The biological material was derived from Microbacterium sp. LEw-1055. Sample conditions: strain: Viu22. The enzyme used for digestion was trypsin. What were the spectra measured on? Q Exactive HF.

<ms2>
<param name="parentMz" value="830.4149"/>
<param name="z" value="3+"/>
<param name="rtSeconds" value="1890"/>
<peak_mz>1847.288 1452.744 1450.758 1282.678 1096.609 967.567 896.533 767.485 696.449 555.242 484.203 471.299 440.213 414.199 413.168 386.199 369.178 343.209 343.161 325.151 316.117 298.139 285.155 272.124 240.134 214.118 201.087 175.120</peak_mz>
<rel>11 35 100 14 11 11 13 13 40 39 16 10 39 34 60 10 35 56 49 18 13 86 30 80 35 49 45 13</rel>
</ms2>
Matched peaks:
mz,ion
175.120,y1
201.087,internal AE
214.118,b3
240.134,internal AAP
272.124,internal AAE
298.139,internal PAE
325.151,b4-H2O
343.161,b4
343.209,y3
369.178,internal EAAP
413.168,internal PAED
414.199,b5
471.299,y4
484.203,internal PAEDA
555.242,internal PAEDAA
696.449,y6
767.485,y7
896.533,y8
967.567,y9
1096.609,y10
1282.678,y12
1450.758,y14
Rank 1: AAAEAAPAEDAAPAADEAEAPKKPAR, 99%
PTMs: none; Calculated mass: 2488.2194 Da; Mass error: +1.4 ppm; Precursor neutral mass: 2488.223 Da; Stretches of unproven order: A6-A12, P13-A14, A15-D16, P21-K22, P24-A25